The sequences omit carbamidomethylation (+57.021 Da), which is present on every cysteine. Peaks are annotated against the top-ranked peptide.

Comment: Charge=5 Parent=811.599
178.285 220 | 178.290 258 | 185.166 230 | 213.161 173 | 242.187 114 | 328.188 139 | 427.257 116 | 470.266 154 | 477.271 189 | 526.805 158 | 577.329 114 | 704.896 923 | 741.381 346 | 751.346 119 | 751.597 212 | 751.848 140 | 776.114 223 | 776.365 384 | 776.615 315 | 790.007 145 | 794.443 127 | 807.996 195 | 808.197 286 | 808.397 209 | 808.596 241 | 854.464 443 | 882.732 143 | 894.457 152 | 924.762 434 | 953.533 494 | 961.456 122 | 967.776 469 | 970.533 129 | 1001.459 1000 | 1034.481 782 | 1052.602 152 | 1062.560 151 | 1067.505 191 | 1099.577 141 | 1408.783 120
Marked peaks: 185.17 is a2 | 213.16 is b2 | 328.19 is b3 | 427.26 is b4 | 470.27 is y13³⁺ | 704.90 is y13²⁺ | 741.38 is b7 | 808.00 is p-H2O⁵⁺ | 808.20 is p-NH3⁵⁺ | 808.40 is p-NH3⁵⁺ M+1 | 808.60 is p-NH3⁵⁺ M+2 | 854.46 is b8 | 894.46 is y16²⁺ | 924.76 is y25³⁺ | 953.53 is b9 | 967.78 is y26³⁺ | 970.53 is y9 | 1001.46 is y27³⁺ | 1034.48 is y28³⁺ | 1052.60 is b10 | 1067.51 is y29³⁺ | 1099.58 is y10 | 1408.78 is y13
Call: LVDVAQDLVVTEDDCGTHEGIMM(+15.99)TPVIEGGDVKEPLR, tentative, 50% or LVDVAQDLVVTEDDCGTHEGIM(+15.99)MTPVIEGGDVKEPLR, tentative, 40%
Source protein: DNA-directed RNA polymerase subunit beta' (rpoC, P0A8T8)
Location: 800-836

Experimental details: This sample is of Escherichia coli origin. Sample details: fraction: peptide SEC fraction 5. The digest was prepared with trypsin. The fragmentation method was HCD, and the measurements were made on Orbitrap Fusion Lumos.